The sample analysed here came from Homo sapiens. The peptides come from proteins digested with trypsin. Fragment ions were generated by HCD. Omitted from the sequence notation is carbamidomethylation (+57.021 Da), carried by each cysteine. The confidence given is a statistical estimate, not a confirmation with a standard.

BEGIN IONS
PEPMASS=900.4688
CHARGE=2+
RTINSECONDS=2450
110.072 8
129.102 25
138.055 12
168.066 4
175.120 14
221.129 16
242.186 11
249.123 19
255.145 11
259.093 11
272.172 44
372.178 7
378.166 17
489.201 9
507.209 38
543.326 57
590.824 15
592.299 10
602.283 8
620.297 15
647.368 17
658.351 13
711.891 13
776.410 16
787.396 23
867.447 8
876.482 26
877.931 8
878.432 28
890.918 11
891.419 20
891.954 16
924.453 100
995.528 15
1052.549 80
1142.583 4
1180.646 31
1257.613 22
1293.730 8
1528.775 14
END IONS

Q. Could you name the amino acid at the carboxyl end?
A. Arginine (R).

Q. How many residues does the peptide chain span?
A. 15 residues in total.

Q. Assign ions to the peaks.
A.
175.120  y(1)
272.172  y(2)
543.326  y(5)
658.351  y(6)
787.396  y(7)
924.453  y(8)
1052.549  y(9)
1180.646  y(10)
590.824  y(10) 2+
1293.730  y(11)
647.368  y(11) 2+
711.891  y(12) 2+
776.410  y(13) 2+
249.123  b(2)
378.166  b(3)
507.209  b(4)
620.297  b(5)
876.482  b(7)
1142.583  b(9)
1257.613  b(10)
1528.775  b(13)
255.145  y(2)-NH3
489.201  b(4)-H2O
602.283  b(5)-H2O
995.528  b(8)-H2O
221.129  a(2)
592.299  a(5)
891.954  parent-NH3 2+
242.186  LK internal
259.093  EE internal
372.178  EEL internal
110.072  immonium H

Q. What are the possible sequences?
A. TFEELKKHEDSAIPR
Reliability: 99%

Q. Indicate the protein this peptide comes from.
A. Cell division cycle 5-like protein (CDC5L, Q99459), residues 751 to 765.

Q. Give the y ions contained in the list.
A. y1, y2, y5, y6, y7, y8, y9, y10, y11, y12 and y13.

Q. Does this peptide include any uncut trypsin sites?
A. 2 missed: after K6 and K7.

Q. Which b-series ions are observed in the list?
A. b2, b3, b4, b5, b7, b9, b10 and b13.